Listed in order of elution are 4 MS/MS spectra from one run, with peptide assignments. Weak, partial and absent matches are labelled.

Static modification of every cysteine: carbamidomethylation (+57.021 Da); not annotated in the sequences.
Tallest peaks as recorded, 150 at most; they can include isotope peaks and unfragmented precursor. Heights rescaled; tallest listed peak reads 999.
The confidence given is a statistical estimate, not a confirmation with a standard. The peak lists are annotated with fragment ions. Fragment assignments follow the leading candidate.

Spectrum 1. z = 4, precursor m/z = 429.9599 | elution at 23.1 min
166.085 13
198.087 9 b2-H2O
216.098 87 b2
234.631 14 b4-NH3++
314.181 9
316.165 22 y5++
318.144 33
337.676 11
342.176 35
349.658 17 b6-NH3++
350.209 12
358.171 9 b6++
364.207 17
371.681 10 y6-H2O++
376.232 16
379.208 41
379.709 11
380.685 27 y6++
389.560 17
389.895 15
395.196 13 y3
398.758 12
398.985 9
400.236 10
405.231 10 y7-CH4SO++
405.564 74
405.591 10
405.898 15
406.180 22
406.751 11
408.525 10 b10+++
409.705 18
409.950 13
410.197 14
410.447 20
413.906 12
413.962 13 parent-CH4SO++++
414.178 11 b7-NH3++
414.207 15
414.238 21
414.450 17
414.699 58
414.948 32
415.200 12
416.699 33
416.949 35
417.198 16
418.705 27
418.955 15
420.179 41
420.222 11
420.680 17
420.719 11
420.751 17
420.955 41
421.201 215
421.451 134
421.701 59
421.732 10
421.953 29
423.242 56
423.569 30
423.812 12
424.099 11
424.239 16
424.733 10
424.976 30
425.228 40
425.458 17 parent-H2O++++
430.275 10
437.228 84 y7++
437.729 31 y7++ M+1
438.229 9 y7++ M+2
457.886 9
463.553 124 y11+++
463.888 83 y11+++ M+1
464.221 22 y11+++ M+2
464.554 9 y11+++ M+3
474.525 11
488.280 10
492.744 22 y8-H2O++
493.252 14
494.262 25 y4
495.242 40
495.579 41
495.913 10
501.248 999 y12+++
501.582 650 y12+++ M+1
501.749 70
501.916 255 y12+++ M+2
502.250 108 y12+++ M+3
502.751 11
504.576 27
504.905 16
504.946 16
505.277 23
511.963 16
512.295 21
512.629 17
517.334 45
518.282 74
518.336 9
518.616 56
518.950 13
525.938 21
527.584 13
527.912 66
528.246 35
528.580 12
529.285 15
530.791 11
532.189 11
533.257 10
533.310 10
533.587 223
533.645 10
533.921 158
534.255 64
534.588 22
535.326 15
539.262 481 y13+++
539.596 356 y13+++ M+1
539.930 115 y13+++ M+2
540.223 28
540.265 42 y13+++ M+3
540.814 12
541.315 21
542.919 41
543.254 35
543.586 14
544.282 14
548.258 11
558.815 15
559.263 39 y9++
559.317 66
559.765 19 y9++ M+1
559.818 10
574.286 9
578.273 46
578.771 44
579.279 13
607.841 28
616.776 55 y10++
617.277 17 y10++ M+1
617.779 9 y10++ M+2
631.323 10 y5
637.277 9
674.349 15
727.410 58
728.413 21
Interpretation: TNIRDDELEHVKTM[Oxidation] (99%)
Modified residues: oxidation on M14; Molecular formula: C70H117N21O27S; Mass error: -2.5 ppm; Bond coverage: 11 of 13; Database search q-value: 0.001; Neutral mass: 1715.810 Da

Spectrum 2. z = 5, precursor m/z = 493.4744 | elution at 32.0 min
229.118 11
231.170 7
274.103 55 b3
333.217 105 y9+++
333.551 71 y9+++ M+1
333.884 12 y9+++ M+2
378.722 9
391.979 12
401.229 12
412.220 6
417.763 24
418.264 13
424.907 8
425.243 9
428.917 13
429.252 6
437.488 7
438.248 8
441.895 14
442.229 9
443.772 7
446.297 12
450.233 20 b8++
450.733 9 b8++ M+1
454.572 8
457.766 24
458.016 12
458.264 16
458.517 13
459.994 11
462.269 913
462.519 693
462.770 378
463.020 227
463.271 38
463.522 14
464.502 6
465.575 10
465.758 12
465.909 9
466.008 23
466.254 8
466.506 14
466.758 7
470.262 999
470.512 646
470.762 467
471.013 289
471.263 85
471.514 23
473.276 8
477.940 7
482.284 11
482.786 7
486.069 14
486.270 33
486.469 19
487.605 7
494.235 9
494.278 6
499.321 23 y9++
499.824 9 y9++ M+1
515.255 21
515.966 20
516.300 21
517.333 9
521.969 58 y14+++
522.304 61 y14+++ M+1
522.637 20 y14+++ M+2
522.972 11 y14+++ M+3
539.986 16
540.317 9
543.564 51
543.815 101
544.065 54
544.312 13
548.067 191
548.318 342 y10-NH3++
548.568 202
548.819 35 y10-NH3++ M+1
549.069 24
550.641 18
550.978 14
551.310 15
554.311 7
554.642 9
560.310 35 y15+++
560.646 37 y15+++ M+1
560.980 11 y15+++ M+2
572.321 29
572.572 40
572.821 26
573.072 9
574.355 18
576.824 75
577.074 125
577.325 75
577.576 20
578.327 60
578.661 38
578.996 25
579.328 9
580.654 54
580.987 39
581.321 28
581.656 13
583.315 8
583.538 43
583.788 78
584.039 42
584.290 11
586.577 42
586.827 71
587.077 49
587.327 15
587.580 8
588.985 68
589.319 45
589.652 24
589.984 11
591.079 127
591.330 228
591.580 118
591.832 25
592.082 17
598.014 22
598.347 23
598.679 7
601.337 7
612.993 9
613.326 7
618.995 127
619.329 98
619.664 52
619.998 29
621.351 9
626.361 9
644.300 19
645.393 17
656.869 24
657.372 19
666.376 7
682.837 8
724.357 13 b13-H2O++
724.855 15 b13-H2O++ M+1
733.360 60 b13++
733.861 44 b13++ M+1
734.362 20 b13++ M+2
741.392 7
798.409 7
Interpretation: TGDQRLLDASHRDLRRARAAAL via the M+1 peak (60%)
Neutral mass: 2462.336 Da (M+1 peak)

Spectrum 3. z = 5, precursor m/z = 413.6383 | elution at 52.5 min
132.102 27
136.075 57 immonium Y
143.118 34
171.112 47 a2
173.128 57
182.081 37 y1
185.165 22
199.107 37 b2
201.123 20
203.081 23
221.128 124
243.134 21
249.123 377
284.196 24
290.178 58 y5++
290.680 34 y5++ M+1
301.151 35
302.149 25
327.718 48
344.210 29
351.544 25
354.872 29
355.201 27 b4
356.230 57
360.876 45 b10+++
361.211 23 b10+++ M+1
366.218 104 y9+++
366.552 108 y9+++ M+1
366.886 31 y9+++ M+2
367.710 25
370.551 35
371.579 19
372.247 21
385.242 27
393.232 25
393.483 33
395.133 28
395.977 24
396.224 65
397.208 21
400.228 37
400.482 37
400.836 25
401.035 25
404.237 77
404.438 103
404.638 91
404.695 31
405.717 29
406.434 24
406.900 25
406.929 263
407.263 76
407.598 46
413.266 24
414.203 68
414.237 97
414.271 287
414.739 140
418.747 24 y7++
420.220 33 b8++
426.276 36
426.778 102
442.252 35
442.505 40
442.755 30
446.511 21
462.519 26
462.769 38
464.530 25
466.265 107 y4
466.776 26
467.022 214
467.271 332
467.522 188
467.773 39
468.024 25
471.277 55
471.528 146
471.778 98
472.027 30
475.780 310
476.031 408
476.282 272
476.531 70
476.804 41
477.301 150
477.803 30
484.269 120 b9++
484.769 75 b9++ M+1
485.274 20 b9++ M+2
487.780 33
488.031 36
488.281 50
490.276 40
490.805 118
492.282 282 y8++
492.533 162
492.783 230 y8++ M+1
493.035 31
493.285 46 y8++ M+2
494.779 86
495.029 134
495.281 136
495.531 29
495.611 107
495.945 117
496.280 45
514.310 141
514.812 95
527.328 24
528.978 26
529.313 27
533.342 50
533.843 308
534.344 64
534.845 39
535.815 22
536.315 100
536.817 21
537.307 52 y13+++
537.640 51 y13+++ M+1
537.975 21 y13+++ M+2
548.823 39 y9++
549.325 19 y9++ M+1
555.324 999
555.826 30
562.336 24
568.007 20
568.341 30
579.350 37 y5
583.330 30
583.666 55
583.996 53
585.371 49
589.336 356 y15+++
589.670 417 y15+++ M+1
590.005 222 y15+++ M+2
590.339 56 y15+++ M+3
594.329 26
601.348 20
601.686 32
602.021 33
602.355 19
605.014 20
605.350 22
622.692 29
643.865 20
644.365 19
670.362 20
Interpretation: PTVGVNRDKLFEKLGKVY via the M+1 peak (99%)
Modified residues: none; Molecular formula: C95H155N25O26; Bond coverage: 11 of 17; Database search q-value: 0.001; Neutral mass: 2063.155 Da (M+1 peak)

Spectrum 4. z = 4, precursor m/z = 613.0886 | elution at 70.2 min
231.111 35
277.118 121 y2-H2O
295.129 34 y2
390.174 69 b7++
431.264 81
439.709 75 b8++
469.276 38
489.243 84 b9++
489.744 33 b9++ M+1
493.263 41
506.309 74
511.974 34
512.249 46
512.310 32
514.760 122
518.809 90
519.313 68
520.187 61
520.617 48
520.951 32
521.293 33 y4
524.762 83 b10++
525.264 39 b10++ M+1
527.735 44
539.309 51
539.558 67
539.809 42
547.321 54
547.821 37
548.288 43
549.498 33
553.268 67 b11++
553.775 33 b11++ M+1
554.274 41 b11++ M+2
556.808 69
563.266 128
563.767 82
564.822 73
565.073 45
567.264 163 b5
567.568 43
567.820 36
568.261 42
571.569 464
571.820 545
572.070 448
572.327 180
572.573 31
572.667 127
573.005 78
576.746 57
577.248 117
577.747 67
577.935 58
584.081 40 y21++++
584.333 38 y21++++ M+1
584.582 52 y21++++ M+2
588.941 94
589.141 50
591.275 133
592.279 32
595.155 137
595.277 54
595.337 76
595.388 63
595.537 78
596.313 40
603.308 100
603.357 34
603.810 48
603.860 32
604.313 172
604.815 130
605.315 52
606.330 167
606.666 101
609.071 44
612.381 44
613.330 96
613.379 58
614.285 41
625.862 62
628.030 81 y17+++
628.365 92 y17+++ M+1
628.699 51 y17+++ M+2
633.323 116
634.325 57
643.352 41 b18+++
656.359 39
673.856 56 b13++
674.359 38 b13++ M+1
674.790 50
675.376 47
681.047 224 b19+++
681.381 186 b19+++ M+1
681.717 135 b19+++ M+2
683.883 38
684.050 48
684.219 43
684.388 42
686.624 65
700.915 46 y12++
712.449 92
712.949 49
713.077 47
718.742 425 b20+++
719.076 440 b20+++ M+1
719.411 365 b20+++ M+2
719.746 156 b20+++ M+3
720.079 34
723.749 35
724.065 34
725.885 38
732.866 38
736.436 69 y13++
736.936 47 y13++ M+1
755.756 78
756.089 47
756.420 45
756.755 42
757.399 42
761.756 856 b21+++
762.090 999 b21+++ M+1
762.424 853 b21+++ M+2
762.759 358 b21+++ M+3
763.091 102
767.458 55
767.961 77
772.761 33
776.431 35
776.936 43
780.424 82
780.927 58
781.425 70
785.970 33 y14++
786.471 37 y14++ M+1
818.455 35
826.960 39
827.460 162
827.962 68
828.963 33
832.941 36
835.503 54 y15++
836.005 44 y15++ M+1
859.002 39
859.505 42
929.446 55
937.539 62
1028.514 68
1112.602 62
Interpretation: DASRHPDVVAGIKTPRQVLLEF via the M+1 peak (99%)
Modified residues: none; Molecular formula: C109H178N32O32; Bond coverage: 12 of 21; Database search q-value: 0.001; Neutral mass: 2448.325 Da (M+1 peak)

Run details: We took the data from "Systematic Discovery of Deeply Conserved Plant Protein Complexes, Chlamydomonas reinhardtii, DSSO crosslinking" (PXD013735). The analysed material came from Chlamydomonas reinhardtii. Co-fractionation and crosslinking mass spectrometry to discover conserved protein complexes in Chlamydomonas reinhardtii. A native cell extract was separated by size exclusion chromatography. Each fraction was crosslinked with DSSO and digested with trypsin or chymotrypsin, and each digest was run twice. Conditions of this sample: run type: fraction series; strain: UTEX 90; material: whole-cell native extract; treatment: DSSO crosslinking (0.5 mM, 1 hour); extract: size exclusion chromatography fraction of native extract; fraction: SEC fraction 19. The digest was prepared with chymotrypsin. The instrument was Orbitrap Fusion Lumos, and the fragmentation method was CID.